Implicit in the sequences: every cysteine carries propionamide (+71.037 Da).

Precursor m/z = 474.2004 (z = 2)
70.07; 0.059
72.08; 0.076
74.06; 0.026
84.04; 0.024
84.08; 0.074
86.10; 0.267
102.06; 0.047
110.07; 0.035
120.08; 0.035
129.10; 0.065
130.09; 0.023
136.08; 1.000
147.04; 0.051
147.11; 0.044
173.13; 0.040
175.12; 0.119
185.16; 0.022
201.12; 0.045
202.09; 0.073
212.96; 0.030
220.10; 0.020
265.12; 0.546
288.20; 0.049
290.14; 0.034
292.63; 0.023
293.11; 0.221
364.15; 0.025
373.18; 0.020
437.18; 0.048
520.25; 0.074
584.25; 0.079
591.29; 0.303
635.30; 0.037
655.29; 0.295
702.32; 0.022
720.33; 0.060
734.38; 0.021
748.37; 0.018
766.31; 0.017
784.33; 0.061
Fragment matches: 175.12 [y1 +R]; 290.14 [y2 +D]; 437.18 [y3 +M[+15.9949]]; 584.25 [y4 +F]; 292.63 [y4++]; 655.29 [y5 +A]; 784.33 [y6 +E]; 293.11 [b2 +YE]; 364.15 [b3 +A]; 373.18 [y3-CH4SO]; 520.25 [y4-CH4SO]; 591.29 [y5-CH4SO]; 720.33 [y6-CH4SO]; 766.31 [y6-H2O]; 265.12 [a2]; 84.04 [Imm-E-H2O]; 102.06 [Imm-E]; 120.08 [Imm-F]; 136.08 [Imm-Y]
First choice: YEAFM[+15.9949]DR (prob. 99%)
Monoisotopic mass: 946.3855 Da
Precursor error: +0.8 ppm
Share of listed intensity explained: 73%
Bonds covered: 6 of 6
Protein: Pyridine nucleotide-disulfide oxidoreductase domain-containing protein 2 (PYROXD2, Q3MHH6)
Measured neutral mass: 946.386 Da

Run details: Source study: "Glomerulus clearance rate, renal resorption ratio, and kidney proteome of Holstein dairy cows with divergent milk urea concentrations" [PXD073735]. Sample from Bos taurus. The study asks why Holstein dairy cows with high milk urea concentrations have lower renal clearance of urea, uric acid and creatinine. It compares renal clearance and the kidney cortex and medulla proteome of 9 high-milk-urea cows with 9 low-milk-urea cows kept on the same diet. Experimental condition: strain: German Holstein; material: kidney cortex and medulla; medium: total mixed ration, 15% crude protein. The sample was digested using trypsin. Spectra from Q Exactive HF.